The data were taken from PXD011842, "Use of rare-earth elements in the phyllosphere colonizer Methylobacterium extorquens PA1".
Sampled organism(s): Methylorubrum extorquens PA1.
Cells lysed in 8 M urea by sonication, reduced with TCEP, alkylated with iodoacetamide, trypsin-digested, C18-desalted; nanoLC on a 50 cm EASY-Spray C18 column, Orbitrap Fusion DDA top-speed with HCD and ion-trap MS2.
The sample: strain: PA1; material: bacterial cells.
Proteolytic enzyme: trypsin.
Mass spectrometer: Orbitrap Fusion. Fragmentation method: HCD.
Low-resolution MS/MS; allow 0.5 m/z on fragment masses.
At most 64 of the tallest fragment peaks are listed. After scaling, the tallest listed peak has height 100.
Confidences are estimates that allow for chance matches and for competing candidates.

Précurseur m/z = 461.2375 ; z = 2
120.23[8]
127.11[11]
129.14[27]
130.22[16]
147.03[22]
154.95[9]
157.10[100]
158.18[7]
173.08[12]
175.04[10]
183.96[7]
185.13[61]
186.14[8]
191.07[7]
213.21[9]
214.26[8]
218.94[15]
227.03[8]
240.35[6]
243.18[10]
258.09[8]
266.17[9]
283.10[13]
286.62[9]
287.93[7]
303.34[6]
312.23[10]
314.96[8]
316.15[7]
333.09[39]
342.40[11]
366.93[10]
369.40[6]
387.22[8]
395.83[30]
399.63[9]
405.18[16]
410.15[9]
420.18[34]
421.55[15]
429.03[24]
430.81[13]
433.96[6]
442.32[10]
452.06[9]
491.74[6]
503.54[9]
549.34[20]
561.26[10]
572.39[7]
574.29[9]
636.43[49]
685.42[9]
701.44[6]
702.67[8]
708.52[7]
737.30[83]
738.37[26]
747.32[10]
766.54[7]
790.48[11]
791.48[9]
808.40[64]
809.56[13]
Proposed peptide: IATSESWK
Posterior probability: 99%
Mods: none; Monoisotopic mass: 920.4603 Da; Share of listed intensity explained: 54%; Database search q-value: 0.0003; Measured neutral mass: 920.460 Da; Order not fixed by the main ion series: none
Annotation: 157.10 a2, 737.30 y6, 808.40 y7, 185.13 b2, 636.43 y5, 333.09 y2, 420.18 y3, 129.14 y1-H2O, 738.37 y6 isotope, 147.03 y1, 549.34 y4, 809.56 y7 isotope, 561.26 a6, 747.32 a7, 258.09 a3, 369.40 y6++